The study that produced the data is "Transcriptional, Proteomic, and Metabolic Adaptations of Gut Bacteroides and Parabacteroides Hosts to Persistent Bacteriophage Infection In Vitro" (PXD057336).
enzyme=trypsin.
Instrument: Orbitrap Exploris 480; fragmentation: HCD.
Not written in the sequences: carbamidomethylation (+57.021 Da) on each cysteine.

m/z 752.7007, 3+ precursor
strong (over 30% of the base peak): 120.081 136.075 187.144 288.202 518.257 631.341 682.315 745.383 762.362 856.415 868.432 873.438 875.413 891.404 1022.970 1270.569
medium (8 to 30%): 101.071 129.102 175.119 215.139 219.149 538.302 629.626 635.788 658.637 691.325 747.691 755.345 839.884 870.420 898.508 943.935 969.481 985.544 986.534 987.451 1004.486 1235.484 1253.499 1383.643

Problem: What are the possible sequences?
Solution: VFQEHNITADDIQNLDDIR
ID confidence: confident, 99%

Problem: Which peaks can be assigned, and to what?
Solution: 101.071 -> imm(Q), 120.081 -> imm(F), 175.119 -> y(1)+, 187.144 -> internal-IT-CO, 215.139 -> internal-IT, 219.149 -> a(2)+, 288.202 -> y(2)+, 518.257 -> y(4)+, 631.341 -> y(5)+, 635.788 -> b(11)++, 745.383 -> y(6)+, 755.345 -> b(6)+, 856.415 -> y(7)-NH3+, 868.432 -> b(7)+, 873.438 -> y(7)+, 969.481 -> b(8)+, 986.534 -> y(8)+, 1270.569 -> b(11)+, 1383.643 -> b(12)+
Probable second peptide in the scan: YDTMHGQFDGTIEADVENSK [z=3] - 691.325 -> y(6)+, 762.362 -> y(7)+, 891.404 -> y(8)+, 1004.486 -> y(9)+